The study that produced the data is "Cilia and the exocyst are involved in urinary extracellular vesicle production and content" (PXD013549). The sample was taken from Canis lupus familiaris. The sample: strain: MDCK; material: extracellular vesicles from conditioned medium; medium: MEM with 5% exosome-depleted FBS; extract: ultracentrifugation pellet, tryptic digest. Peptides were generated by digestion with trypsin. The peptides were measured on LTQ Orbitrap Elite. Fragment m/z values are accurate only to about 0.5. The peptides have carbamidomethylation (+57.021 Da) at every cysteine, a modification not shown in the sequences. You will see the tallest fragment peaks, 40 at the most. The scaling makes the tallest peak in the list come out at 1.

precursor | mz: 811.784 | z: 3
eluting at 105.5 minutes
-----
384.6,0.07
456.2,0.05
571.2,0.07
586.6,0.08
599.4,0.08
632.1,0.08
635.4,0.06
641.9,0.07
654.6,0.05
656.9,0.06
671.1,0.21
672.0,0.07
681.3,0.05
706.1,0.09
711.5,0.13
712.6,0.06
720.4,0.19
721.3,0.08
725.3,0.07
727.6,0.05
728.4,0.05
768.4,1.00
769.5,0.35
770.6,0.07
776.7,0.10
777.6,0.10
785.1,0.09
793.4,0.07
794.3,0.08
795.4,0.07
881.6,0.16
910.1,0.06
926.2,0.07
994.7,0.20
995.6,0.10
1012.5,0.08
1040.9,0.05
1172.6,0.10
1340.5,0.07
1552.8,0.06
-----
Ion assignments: 768.4 y7+, 384.6 y7++, 881.6 y8+, 994.7 y9+, 725.3 b7+, 1012.5 b10+, 1172.6 b11+, 635.4 b12++, 1340.5 b13+, 671.1 b13++, 720.4 b14++, 1552.8 b15+, 776.7 b15++, 711.5 y13++ or b14-H2O++, 769.5 y7+ 13C, 995.6 y9+ 13C
Best candidate: GVAEVLRDGDCPAVLIPSKPLAR
Est. probability: 90%
Mods: only the fixed ones; Molecular formula: C106H181N31O32S; Cleavages seen: 8 of 22; Measured neutral mass: 2432.330 Da